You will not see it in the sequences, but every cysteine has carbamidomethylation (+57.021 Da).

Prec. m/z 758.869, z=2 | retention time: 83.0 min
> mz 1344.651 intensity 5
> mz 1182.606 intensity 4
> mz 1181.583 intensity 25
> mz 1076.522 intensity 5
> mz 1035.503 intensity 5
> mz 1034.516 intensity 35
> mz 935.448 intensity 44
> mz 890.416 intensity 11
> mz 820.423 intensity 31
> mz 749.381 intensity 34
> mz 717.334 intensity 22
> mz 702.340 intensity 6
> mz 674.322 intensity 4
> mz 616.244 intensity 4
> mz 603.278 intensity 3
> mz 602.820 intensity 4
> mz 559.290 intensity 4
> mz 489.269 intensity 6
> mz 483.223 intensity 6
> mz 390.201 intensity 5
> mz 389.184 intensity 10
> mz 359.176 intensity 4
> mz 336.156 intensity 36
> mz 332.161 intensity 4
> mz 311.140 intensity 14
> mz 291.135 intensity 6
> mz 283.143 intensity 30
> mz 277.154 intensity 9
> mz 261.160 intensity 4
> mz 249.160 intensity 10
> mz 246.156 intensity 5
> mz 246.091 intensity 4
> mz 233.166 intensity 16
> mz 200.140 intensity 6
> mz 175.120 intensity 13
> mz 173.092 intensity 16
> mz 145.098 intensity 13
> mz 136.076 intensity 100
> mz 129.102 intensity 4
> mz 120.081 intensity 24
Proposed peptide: TAYFVDAPYQVDK (prob. 99%)
Modifications: none
Monoisotopic mass: 1515.7246 Da
Bonds covered: 7 of 12
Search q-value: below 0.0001
From protein: Protease 3 (ptrA, Q8X6M8)
Protein positions: 468-480
Protein's organism: Escherichia coli
Assigned peaks: 120.081 -> immonium F | 129.102 -> y1-H2O | 136.076 -> immonium Y | 145.098 -> a2 | 173.092 -> b2 | 283.143 -> internal YF-CO | 311.140 -> internal YF | 332.161 -> internal APY | 336.156 -> b3 | 389.184 -> internal PYQ | 483.223 -> b4 | 489.269 -> y4 | 603.278 -> internal PYQVD | 749.381 -> y6 | 820.423 -> y7 | 935.448 -> y8 | 1034.516 -> y9 | 1181.583 -> y10 | 1344.651 -> y11

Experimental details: Species listed for the study: Escherichia coli and Bacillus subtilis subsp. subtilis 6051-HGW. Conditions of this sample: strain: K12; material: cells; medium: M9 minimal medium with glucose; treatment: glucose-2-13C labeling; dose: 0% 13C2 glucose (natural abundance). Protease: trypsin. Instrument used: Q Exactive Plus. Fragmentation used: HCD.